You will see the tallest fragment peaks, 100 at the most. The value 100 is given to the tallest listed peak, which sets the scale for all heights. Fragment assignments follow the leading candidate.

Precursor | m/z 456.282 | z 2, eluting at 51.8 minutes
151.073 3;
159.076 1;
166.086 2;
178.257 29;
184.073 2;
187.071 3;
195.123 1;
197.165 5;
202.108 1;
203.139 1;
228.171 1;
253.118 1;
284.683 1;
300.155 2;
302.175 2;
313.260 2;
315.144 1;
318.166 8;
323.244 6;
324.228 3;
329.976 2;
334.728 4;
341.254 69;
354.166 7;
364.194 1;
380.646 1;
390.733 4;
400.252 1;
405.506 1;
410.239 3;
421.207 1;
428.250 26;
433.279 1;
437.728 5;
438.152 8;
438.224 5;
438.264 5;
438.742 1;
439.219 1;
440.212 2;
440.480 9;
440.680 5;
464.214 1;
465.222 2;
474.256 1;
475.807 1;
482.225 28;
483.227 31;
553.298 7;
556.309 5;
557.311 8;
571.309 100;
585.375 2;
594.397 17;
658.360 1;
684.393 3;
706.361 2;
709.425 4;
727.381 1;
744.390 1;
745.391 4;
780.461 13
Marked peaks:
- 203.139: y2
- 318.166: y3
- 474.256: y5
- 571.309: y6
- 684.393: y7
- 228.171: b2
- 341.254: b3
- 594.397: b6
- 709.425: b7
- 780.461: b8
- 390.733: b8 2+
- 300.155: y3-H2O
- 553.298: y6-H2O
- 323.244: b3-H2O
- 324.228: b3-NH3
- 313.260: a3
- 159.076: internal DA-CO
- 187.071: internal DA
- 440.212: internal PGVDA
Call: KVLPGVDAL (99%)
Chemical formula: C42H74N10O12
Explained intensity: 53%
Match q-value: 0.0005
Protein: Phosphoglycerate kinase 1 (PGK1, P00558)
Likely interfering peptide: VSAGIQTSF (2+), giving y1 166.086, y2 253.118, y3 354.166, b5 428.250, y4 482.225, b6 556.309, b8 744.390

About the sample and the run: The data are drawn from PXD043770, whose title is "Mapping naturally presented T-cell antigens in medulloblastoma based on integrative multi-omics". The analysed material came from Homo sapiens. Enzyme: none (no digestion step). Fragmentation was carried out by CID, with Orbitrap Fusion Lumos as the instrument.